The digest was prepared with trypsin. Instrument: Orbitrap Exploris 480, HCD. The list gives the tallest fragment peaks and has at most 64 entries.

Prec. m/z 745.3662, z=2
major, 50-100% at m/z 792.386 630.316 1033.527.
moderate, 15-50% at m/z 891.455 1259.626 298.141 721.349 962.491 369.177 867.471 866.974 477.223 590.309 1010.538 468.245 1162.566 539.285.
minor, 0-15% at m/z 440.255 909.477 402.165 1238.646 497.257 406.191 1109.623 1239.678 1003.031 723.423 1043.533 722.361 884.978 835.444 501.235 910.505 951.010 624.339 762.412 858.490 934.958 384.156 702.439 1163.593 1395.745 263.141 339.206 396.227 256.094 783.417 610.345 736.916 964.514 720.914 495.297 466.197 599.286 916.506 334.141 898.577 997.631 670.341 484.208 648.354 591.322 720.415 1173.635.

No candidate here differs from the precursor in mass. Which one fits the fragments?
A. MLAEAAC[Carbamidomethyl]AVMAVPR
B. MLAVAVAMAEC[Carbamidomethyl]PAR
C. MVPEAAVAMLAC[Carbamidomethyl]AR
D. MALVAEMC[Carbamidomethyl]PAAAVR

Chosen: C (MVPEAAVAMLAC[Carbamidomethyl]AR).

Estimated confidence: firm
Explained peaks: y7 792.386, y12^2 630.316, y10 1033.527, y8 891.455, y12 1259.626, int(PEA) 298.141, y6 721.349, y9 962.491, int(PEAA) 369.177, y4 477.223, y5 590.309, int(PEAAV) 468.245, y11 1162.566, int(PEAAVA) 539.285, y3 406.191, b6 599.286